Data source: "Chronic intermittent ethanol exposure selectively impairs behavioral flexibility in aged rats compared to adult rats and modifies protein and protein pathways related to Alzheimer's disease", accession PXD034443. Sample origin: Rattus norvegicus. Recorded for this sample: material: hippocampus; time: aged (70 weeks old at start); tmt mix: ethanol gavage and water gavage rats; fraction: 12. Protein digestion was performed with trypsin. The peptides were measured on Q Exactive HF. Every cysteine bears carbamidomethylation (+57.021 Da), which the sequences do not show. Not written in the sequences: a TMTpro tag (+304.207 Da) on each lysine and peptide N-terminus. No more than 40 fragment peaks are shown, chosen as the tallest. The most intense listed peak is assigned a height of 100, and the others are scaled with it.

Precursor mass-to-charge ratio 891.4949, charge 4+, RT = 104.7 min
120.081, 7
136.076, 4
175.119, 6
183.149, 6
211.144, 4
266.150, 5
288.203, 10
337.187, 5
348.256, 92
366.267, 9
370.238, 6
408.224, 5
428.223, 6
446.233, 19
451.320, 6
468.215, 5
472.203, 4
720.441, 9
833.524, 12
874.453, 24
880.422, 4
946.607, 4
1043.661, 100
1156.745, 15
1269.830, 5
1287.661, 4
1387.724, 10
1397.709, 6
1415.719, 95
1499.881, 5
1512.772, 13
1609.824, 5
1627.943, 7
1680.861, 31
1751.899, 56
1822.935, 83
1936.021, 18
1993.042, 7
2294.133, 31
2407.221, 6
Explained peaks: 120.081 imm. F | 175.119 y1 | 183.149 int LP-CO | 211.144 int LP | 266.150 int PPA | 288.203 y2 | 337.187 int PPAA | 348.256 a1 | 408.224 int PPAAA | 720.441 y6 | 833.524 y7 | 946.607 y8 | 1043.661 y9 | 1156.745 y10 | 1269.830 y11 | 1287.661 b10 | 1387.724 a11 | 1397.709 b11-H2O | 1415.719 b11 | 1499.881 y13 | 1512.772 b12 | 1609.824 b13 | 1627.943 y15 | 1680.861 b14 | 1751.899 b15 | 1822.935 b16 | 1936.021 b17 | 1993.042 b18 | 2294.133 b21 | 2407.221 b22
Shortlist: {"AQEARPEGGSQPPAAAIGADDLLPILSFVVLR": "firm"}
Elemental formula: C153[13C]7H261N41[15N]2O48 | Calculated monoisotopic mass: 3561.9480 Da | Precursor mass error: +0.7 ppm | Bonds covered: 18 of 31 | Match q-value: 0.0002 | Protein match: Similar to chromosome 16 open reading frame 7 (Predicted), isoform CRA_a (Vps9d1, A6IZX4) | Species: Rattus norvegicus | Order taken from the database: A1-S10, S27-V30